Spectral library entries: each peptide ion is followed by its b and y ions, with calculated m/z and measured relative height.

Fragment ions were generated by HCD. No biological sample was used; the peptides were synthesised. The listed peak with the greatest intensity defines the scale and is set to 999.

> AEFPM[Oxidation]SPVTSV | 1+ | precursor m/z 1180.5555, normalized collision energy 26
306.166[20] = y3
348.155[20] = b3
445.208[20] = b4
502.287[310] = y5
589.319[150] = y6
592.244[60] = b5
679.276[250] = b6
736.355[20] = y7
833.407[999] = y8
875.397[250] = b8
976.444[190] = b9
980.476[410] = y9
1063.476[130] = b10

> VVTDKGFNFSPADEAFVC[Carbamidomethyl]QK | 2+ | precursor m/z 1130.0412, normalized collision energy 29
199.144[241] = b2
275.171[138] = y2
300.192[103] = b3
415.219[172] = b4
435.202[999] = y3
534.270[448] = y4
543.314[138] = b5
600.335[207] = b6
681.339[413] = y5
747.404[241] = b7
752.376[241] = y6
754.357[34] = b14^2
789.875[69] = b15^2
861.446[172] = b8
863.410[69] = b16^2
881.419[344] = y7
922.935[276] = y16^2
980.449[172] = y17^2
996.445[138] = y8
1008.515[172] = b9
1030.973[276] = y18^2
1067.483[69] = y9
1080.507[69] = y19^2
1095.547[241] = b10
1164.535[827] = y10
1251.567[482] = y11
1378.664[103] = b13
1398.636[241] = y12
1507.706[69] = b14
1512.679[241] = y13
1578.743[69] = b15
1659.747[103] = y14
1716.769[241] = y15
1725.812[34] = b16
1824.880[103] = b17

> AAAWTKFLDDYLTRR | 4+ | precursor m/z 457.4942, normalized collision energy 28
143.081[190] = b2
175.119[20] = y1
214.119[20] = b3
354.711[140] = y5^2
400.212[10] = y9^3
412.225[100] = y6^2
442.910[20] = y10^3
469.738[70] = y7^2
476.593[120] = y11^3
526.280[70] = y8^2
538.619[330] = y12^3
562.298[999] = y13^3
585.977[480] = y14^3
599.814[230] = y9^2
663.862[110] = y10^2
714.386[270] = y11^2
807.425[40] = y12^2

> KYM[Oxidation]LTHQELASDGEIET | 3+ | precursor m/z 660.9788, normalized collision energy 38
120.066[826] = y1
249.108[120] = y2
292.166[53] = b2
395.699[53] = b6^2
439.201[67] = b3
459.729[386] = b7^2
524.250[999] = b8^2
552.285[67] = b4
580.792[480] = b9^2
616.311[306] = b10^2
653.333[80] = b5
659.827[107] = b11^2
717.340[133] = b12^2
745.851[120] = b13^2
790.392[213] = b6
810.372[80] = b14^2
918.450[67] = b7
1047.493[93] = b8
1160.577[40] = b9
1231.614[27] = b10

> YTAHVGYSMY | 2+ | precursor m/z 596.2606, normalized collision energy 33
182.081[999] = y1
265.118[90] = b2
313.122[160] = y2
440.203[30] = b8^2
473.214[410] = b4
572.283[430] = b5
629.304[270] = b6
792.367[260] = b7
879.400[509] = b8
927.403[50] = y8
1010.440[90] = b9

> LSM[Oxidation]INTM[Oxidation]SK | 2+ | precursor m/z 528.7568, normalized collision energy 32
147.113[150] = y1
201.123[310] = b2
234.145[140] = y2
348.159[290] = b3
381.180[160] = y3
428.699[220] = y7^2
461.243[20] = b4
472.215[330] = y8^2
482.228[300] = y4
596.271[909] = y5
709.355[999] = y6
856.390[390] = y7
943.422[500] = y8

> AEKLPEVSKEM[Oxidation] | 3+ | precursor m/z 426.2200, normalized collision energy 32
166.053[80] = y1
201.087[110] = b2
295.096[210] = y2
329.182[130] = b3
418.197[260] = y7^2
423.191[270] = y3
442.266[579] = b4
510.223[999] = y4
539.319[100] = b5
609.291[490] = y5
668.361[200] = b6
738.334[140] = y6
835.387[310] = y7
948.471[40] = y8

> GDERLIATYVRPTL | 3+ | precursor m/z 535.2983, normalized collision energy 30
132.102[70] = y1
173.056[50] = b2
286.145[50] = b5^2
330.202[120] = y3
374.721[60] = y6^2
378.206[30] = b7^2
425.245[50] = y7^2
428.730[40] = b8^2
458.199[100] = b4
486.303[410] = y4
571.283[290] = b5
585.372[999] = y5
637.846[80] = b11^2
684.367[340] = b6
686.373[40] = b12^2
716.420[60] = y12^2
736.896[80] = b13^2
748.435[649] = y6
755.405[370] = b7
849.483[440] = y7
856.452[240] = b8
920.520[250] = y8

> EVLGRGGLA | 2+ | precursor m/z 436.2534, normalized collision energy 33
203.139[30] = y2
229.118[90] = b2
322.198[50] = y7^2
473.283[50] = y5
530.305[679] = y6
643.389[999] = y7
669.368[20] = b7
742.457[30] = y8
782.452[20] = b8